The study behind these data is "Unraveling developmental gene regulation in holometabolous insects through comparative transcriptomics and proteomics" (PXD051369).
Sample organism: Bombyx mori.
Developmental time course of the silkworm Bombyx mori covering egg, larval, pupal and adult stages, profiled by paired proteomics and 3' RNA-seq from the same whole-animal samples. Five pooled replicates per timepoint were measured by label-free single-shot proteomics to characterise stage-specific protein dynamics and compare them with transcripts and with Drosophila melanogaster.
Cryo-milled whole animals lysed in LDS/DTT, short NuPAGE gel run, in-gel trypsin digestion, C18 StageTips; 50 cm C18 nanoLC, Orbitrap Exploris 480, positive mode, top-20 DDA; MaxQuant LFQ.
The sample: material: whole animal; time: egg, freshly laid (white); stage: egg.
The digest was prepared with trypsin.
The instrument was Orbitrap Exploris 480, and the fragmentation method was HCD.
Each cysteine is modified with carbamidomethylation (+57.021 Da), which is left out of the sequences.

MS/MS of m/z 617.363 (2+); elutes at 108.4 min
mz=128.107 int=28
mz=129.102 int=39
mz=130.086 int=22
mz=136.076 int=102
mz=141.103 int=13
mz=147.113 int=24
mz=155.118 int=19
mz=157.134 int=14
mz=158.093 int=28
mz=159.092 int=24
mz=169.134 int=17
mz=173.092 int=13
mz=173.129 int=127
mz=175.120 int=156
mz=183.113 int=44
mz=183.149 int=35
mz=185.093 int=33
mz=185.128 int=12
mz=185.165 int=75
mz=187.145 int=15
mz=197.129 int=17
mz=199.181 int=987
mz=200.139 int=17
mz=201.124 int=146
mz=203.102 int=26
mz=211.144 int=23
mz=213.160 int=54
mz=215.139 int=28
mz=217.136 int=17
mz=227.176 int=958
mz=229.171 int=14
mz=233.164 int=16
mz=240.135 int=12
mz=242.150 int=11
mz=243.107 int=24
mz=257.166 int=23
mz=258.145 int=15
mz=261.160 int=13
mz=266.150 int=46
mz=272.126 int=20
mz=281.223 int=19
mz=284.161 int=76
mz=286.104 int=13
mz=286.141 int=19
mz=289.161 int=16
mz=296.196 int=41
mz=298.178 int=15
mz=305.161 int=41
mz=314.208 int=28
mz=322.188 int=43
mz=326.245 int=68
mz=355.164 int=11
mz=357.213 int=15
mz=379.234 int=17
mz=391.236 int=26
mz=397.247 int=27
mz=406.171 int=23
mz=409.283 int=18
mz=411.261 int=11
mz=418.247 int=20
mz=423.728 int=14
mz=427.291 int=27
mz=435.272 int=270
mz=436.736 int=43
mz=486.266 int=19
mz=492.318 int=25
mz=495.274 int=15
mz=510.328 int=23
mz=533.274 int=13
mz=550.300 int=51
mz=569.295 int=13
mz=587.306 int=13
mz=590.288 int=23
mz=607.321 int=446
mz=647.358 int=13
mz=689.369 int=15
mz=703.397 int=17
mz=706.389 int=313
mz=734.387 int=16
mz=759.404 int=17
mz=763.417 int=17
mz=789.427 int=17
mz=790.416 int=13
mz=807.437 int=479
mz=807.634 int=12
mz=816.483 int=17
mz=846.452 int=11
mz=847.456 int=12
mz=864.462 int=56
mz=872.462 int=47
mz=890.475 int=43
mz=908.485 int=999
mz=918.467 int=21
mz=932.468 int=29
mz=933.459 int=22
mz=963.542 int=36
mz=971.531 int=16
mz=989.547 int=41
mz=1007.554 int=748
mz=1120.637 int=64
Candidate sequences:
- LLVTTVGDLFR (very high)
Modifications: none
Theoretical neutral mass: 1232.7129 Da
Explained intensity: 83%
Bond coverage: 10 of 10
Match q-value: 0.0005
Interpreted peaks: y1-NH3+ = 158.093, int. VT-CO = 173.129, y1+ = 175.120, int. VT-H2O = 183.113, int. TT-H2O = 185.093, int. LV-CO = 185.165, a2+ = 199.181, int. VT = 201.124, int. TT = 203.102, int. LV = 213.160, b2+ = 227.176, int. LF-CO = 233.164, int. TVG-H2O = 240.135, int. TVG = 258.145, int. LF = 261.160, int. VGD = 272.126, int. GDL = 286.141, int. LVT-H2O = 296.196, y2-NH3+ = 305.161, int. LVT = 314.208, y2+ = 322.188, b3+ = 326.245, b4-H2O+ = 409.283, y3-NH3+ = 418.247, b4+ = 427.291, y3+ = 435.272, y9-H2O++ = 495.274, b5-H2O+ = 510.328, y4-NH3+ = 533.274, y4+ = 550.300, y5-NH3+ = 590.288, y5+ = 607.321, y6-NH3+ = 689.369, y6+ = 706.389, y7-H2O+ = 789.427, y7-NH3+ = 790.416, y7+ = 807.437, y8-H2O+ = 890.475, y8+ = 908.485, y9-H2O+ = 989.547, y9+ = 1007.554, y10+ = 1120.637